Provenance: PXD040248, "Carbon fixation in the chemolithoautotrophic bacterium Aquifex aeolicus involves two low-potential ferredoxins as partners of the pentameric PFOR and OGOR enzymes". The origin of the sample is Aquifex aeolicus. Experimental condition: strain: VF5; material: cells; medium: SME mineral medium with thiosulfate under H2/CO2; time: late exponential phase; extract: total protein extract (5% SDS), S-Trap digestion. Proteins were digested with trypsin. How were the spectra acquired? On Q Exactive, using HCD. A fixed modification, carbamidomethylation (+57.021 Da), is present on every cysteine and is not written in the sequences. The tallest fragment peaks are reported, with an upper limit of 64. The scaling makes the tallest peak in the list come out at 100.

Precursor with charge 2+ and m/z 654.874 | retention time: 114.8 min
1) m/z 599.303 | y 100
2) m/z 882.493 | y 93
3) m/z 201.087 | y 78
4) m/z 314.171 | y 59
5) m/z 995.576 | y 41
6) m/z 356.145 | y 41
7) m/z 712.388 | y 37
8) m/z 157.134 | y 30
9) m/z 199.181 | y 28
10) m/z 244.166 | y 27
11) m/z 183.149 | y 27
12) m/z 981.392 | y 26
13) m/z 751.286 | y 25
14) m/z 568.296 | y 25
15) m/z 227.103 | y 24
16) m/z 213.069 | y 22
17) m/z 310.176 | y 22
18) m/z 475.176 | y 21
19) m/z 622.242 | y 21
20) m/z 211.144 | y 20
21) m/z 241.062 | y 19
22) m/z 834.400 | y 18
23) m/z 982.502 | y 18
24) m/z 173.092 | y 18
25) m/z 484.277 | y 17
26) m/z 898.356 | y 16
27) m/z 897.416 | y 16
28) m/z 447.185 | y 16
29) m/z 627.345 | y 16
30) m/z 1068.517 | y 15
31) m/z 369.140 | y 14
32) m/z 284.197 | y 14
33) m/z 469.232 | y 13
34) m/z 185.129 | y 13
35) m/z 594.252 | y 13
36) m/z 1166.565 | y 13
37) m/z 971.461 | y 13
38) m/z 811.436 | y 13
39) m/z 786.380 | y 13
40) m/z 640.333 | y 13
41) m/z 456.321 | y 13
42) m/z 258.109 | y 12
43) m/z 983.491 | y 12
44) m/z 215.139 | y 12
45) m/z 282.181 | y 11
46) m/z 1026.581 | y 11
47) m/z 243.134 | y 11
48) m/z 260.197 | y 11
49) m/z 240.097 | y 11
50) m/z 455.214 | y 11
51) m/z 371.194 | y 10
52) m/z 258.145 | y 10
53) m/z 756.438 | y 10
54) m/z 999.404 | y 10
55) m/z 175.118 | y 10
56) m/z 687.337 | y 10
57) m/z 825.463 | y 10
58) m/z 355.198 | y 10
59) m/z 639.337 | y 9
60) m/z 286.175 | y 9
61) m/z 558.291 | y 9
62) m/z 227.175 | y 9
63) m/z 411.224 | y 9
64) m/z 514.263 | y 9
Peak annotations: 244.17 y2, 599.30 y5, 712.39 y6, 825.46 y7, 882.49 y8, 995.58 y9, 201.09 b2, 314.17 b3, 484.28 b5, 355.20 y3-H2O, 173.09 a2, 286.18 a3, 284.20 int(IIG), 356.15 int(PEE), 469.23 int(IPEE)
What it could be:
  AEIIGIIPEEPK: 99%
Molecular formula: C60H101N13O19 | Calculated monoisotopic mass: 1307.7337 Da | Backbone bonds with an ion: 7 of 11 | Protein: Septum site-determining protein MinD (minD2, O67033) | Position in protein: 198-209 | Taxon: Aquifex aeolicus | Measured neutral mass: 1307.733 Da | Residues whose order the peaks leave open: A1-E2, P8-E10, P11-K12